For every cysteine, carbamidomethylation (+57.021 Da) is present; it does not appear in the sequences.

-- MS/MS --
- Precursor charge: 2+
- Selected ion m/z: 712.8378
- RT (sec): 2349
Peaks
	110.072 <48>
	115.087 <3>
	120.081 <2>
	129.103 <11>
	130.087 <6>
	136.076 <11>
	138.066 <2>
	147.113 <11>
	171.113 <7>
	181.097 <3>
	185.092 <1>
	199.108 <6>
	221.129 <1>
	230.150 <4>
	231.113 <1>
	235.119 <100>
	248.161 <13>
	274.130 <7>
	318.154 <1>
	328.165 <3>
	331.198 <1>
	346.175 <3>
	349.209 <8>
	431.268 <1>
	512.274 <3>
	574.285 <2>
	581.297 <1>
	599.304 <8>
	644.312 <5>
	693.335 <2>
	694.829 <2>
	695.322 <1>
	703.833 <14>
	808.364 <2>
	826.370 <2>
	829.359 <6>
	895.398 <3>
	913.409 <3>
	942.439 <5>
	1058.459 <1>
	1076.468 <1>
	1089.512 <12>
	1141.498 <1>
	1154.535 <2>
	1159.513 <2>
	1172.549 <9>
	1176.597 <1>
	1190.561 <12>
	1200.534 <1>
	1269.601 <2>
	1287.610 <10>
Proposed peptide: HPTFLDDSYTTK 0.99
Modified residues: none; Chemical formula: C64H93N15O22; Precursor error: -0.6 ppm; Backbone bonds with an ion: 10 of 11; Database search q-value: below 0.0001; Source protein: Pyruvate carboxylase (Pden_4144, A1B9L4); Location: 436-447; Species: Paracoccus denitrificans; Residues the ladder does not order: none
Interpreted peaks: {"y1": 147.113, "y2": 248.161, "y3": 349.209, "y4": 512.274, "y5": 599.304, "y7": 829.359, "y8": 942.439, "y9": 1089.512, "y10": 1190.561, "y11": 1287.610, "y11 2+": 644.312, "b2": 235.119, "b7": 826.370, "b8": 913.409, "b9": 1076.468, "y1-H2O": 129.103, "y1-NH3": 130.087, "y2-H2O": 230.150, "y3-H2O": 331.198, "y5-H2O": 581.297, "y10-H2O": 1172.549, "y11-H2O": 1269.601, "b3-H2O": 318.154, "b6-H2O": 693.335, "b7-H2O": 808.364, "b8-H2O": 895.398, "b9-H2O": 1058.459, "b10-H2O": 1159.513, "precursor-H2O 2+": 703.833, "internal PT-CO": 171.113, "internal PT-H2O": 181.097, "internal PT": 199.108, "internal PTF-H2O": 328.165, "internal PTF": 346.175, "internal PTFLD": 574.285, "imm. H": 110.072, "imm. F": 120.081, "imm. Y": 136.076}

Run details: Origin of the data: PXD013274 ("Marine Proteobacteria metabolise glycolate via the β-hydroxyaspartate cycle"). Origin (species): Paracoccus denitrificans PD1222. Protein cleavage by trypsin. MS instrument: Q Exactive.